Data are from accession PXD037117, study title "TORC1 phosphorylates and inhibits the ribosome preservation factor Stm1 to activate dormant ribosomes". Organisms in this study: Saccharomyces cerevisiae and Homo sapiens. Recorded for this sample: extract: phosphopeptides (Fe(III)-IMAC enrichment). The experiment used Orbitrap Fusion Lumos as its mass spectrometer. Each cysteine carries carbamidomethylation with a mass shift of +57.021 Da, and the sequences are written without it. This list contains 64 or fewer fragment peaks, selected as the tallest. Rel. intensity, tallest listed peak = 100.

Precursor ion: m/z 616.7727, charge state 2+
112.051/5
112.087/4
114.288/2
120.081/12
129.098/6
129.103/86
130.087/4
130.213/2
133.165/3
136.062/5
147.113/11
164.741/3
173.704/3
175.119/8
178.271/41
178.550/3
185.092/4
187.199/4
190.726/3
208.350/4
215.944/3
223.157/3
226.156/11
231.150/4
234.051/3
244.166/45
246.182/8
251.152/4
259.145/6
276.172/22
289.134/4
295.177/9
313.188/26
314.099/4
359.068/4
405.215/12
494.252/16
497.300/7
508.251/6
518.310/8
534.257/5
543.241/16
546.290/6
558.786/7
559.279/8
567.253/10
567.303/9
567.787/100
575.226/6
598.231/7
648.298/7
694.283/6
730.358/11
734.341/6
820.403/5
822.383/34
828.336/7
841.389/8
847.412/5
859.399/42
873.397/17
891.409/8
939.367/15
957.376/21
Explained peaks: 147.11 is y1 +K; 244.17 is y2 +P; 828.34 is y6; 957.38 is y7 +E; 543.24 is y8^2+ +K; 276.17 is b2 +FK; 405.22 is b3 +E; 534.26 is b4 +E; 694.28 is b5 +C; 822.38 is b6 +K; 129.10 is y1-H2O; 130.09 is y1-NH3; 226.16 is y2-H2O; 313.19 is y3-H3PO4; 730.36 is y6-H3PO4; 859.40 is y7-H3PO4; 939.37 is y7-H2O; 494.25 is y8-H3PO4^2+; 259.15 is b2-NH3; 891.41 is b7-H3PO4; 567.79 is precursor-H3PO4^2+; 289.13 is int CK; 120.08 is immonium F
Proposed peptide: FKEECKS[Phospho]PK
Conf.: 0.99
Modifications: phosphorylation on S7; Calculated mass: 1231.5308 Da; Intensity explained: 66%; Bonds covered: 8 of 8; Neutral mass: 1231.531 Da; Order taken from the database: none